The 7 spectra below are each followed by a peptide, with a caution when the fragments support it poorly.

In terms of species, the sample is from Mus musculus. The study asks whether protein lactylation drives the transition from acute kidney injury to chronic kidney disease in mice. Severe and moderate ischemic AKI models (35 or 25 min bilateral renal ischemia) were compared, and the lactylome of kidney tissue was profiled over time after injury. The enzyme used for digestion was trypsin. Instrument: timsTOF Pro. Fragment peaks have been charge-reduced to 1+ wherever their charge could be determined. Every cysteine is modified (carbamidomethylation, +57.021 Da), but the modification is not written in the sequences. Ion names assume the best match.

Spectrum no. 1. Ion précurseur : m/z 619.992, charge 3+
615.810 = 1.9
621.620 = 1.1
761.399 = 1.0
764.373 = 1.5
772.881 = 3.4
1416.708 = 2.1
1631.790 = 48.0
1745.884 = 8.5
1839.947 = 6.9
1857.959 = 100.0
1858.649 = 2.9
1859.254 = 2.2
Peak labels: 1857.959: precursor, 1631.790: y13, 772.881: y12^2, 1416.708: y11, 615.810: y10^2, 764.373: y12-NH3^2, 761.399: y6
Interpretation: ILSQWKPEDSK[+86.0368]DPTK
Confidence in the match: very weak, 30%
Lower-ranked matches: ILSQWKPEDSKDPTK[+86.0368] - very weak, 10%
Same sequence; the site is what is uncertain.

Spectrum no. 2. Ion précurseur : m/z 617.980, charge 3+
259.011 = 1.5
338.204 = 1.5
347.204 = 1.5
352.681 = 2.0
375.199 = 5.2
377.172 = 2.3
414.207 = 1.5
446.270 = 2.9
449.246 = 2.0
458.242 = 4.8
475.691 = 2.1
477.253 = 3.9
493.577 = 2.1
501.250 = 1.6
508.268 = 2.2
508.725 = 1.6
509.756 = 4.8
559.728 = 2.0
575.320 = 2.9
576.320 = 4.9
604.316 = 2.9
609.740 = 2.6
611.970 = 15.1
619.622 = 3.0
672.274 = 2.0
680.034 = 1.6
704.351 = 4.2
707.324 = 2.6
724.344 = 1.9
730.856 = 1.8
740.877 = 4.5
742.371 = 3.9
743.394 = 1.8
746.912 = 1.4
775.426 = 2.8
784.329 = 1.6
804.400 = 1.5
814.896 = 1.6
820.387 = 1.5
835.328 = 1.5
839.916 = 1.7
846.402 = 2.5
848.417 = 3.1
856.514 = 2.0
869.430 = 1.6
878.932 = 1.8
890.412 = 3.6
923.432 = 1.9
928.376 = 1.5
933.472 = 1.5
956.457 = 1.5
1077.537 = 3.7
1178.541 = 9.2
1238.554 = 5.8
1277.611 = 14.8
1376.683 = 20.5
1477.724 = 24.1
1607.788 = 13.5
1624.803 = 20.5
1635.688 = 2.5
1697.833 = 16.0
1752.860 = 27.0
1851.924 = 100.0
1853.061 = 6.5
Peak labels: 1851.924: precursor, 1752.860: y15, 1477.724: b14, 1624.803: y13, 1376.683: y11, 611.970: precursor-H2O^3, 1277.611: b12, 1607.788: y13-NH3, 1178.541: y9, 375.199: b4, 458.242: b5-H2O, 509.756: y8^2, 704.351: y5, 1077.537: b10, 890.412: y7, 848.417: y14^2, 446.270: y3, 575.320: b6, 352.681: y5^2, 730.856: y12-NH3^2, 839.916: y14-NH3^2, 501.250: y8-NH3^2, 804.400: y13-NH3^2, 347.204: a4
Interpretation: VGAFTVVCKDAEEAK[+72.0211]R
Confidence in the match: strong, 85%
Modifications: lactylation on K15

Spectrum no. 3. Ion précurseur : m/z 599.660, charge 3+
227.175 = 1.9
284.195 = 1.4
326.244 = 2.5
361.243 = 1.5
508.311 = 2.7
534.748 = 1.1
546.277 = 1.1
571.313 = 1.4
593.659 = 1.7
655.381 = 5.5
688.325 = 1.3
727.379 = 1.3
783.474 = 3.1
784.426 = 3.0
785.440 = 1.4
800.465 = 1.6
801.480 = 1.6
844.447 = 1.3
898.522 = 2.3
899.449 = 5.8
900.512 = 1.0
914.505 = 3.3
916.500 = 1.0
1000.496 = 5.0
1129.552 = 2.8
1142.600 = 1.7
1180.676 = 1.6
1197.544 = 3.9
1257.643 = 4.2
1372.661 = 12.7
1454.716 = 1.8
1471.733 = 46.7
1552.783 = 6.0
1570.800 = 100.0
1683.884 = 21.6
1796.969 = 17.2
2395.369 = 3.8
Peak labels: 1570.800: y12, 1471.733: y11, 1683.884: y13, 1796.969: precursor, 1372.661: y10, 1552.783: y12-H2O, 899.449: y6, 655.381: y4, 1000.496: y7, 1257.643: y9, 784.426: y5, 1129.552: y8, 508.311: y3, 326.244: b3, 898.522: b8, 227.175: b2, 1454.716: y11-NH3, 1142.600: b10, 593.659: precursor-H2O^3, 361.243: y2
Interpretation: LLVVDKETDEFFK[+86.0368]K
Confidence in the match: strong, 90%
Modifications: hydroxyisobutyrylation on K13

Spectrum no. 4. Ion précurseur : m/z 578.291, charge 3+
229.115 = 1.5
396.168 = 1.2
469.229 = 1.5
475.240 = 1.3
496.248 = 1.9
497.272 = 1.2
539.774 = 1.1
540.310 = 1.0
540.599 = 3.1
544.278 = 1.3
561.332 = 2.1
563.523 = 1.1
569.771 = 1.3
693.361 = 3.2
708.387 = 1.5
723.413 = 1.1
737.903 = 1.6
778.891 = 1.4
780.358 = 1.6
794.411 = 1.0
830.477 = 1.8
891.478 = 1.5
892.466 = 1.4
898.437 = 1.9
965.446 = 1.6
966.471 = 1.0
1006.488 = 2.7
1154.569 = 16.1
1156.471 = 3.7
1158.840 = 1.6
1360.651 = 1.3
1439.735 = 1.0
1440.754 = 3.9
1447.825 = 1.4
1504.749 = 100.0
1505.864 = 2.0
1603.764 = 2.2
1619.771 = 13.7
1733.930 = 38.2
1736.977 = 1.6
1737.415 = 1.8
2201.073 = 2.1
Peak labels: -
Interpretation: not identified

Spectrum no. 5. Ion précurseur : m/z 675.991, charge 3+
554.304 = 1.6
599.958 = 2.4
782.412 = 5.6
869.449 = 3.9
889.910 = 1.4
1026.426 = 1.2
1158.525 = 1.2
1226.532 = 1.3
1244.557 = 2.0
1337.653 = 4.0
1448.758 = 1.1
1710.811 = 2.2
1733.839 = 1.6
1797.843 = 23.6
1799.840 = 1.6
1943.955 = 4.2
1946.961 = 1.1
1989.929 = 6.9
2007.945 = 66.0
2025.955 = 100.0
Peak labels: 2025.955: precursor, 1797.843: y14, 782.412: y6, 869.449: y7, 1710.811: y13, 1244.557: b10, 554.304: y4, 1733.839: y14-CH4SO, 1226.532: b10-H2O, 1026.426: b8-H2O, 1448.758: y11
Interpretation: EVSM[+15.9949]DDHK[+86.0368]LSLDELHR
Confidence in the match: very weak, 35%

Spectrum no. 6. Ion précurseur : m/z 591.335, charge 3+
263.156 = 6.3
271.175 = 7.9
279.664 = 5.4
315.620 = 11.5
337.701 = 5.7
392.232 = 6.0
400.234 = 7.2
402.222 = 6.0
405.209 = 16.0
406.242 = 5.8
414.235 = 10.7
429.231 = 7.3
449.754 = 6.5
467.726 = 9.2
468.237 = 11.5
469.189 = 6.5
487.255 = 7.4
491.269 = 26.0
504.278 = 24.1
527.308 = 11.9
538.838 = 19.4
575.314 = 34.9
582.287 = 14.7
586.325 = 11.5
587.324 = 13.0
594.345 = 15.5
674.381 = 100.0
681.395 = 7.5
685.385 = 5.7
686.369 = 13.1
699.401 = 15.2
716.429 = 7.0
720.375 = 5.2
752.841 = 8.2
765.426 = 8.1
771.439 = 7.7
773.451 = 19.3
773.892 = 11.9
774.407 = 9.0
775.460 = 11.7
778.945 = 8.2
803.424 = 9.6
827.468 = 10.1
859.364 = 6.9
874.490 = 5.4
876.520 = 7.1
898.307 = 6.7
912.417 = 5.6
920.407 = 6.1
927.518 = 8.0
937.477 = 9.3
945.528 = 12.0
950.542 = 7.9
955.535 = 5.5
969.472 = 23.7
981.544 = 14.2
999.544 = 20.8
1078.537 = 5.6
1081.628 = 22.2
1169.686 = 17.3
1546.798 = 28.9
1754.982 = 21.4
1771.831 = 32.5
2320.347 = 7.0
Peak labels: 674.381: y8, 575.314: y7, 491.269: b9-H2O^2, 504.278: y6, 999.544: b9, 773.451: y9, 405.209: y5, 699.401: b6, 981.544: b9-H2O, 945.528: y11, 586.325: b5, 414.235: b7^2, 827.468: b7, 778.945: y16^2, 927.518: y11-H2O, 681.395: b6-H2O, 487.255: b4, 449.754: b8^2, 337.701: y8^2, 874.490: y10
Interpretation: SQGK[+86.0368]VLQATVVAVGSGGK
Confidence in the match: moderate, 80%

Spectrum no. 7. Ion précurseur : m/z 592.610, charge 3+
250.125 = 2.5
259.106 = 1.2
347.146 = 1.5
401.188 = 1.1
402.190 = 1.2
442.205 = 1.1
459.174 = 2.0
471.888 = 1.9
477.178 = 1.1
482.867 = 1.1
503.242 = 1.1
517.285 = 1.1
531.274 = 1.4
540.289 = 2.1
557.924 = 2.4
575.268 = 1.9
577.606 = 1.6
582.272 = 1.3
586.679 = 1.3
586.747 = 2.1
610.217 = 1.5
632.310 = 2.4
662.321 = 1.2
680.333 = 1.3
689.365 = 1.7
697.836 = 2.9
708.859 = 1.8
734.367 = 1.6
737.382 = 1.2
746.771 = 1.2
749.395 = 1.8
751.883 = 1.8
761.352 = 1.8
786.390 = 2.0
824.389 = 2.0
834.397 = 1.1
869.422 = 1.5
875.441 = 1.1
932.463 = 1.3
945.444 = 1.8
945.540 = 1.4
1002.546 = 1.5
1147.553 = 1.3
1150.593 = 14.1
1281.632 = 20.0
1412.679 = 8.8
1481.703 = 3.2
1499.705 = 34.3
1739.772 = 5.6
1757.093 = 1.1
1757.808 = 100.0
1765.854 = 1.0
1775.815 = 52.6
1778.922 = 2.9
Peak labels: 1775.815: precursor, 1499.705: y11, 1281.632: y9, 1150.593: y8, 1412.679: y10, 1481.703: y11-H2O, 697.836: y10-H2O^2, 632.310: y9-H2O^2, 259.106: b2-H2O, 477.178: b4-H2O
Interpretation: EFSMMFKHFDK[+86.0368]DK
Confidence in the match: very weak, 30%